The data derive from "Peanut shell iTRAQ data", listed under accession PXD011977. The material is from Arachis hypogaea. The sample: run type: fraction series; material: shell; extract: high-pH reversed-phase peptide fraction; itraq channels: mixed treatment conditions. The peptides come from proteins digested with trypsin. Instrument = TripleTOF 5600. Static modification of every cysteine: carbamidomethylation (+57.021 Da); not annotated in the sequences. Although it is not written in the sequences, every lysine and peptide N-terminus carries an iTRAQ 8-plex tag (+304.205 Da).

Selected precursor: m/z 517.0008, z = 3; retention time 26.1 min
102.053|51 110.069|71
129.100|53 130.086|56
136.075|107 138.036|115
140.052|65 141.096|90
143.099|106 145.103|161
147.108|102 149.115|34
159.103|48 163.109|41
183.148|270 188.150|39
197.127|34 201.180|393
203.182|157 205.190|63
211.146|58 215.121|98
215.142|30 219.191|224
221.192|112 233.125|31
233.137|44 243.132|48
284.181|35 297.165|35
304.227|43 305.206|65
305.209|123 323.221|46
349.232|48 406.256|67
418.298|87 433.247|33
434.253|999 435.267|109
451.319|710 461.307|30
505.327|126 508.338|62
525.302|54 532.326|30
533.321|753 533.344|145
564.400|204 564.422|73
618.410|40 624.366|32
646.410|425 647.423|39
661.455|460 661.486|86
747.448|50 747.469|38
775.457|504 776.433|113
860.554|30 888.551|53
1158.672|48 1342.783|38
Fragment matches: y1 +K 451.32 | y2 +I 564.40 | y3 +P 661.46 | b1 +E 434.25 | b2 +V 533.32 | b3 +I 646.41 | b4 +E 775.46 | b5 +L 888.55 | a1 406.26 | a2 505.33 | a3 618.41 | int LP-CO 183.15 | int LP 211.15 | int IE 243.13
Likeliest peptide: EVIELPIK (near certain)
Intensity explained: 55%
Bonds covered: 7 of 7
Measured neutral mass: 1547.981 Da
Order taken from the database: none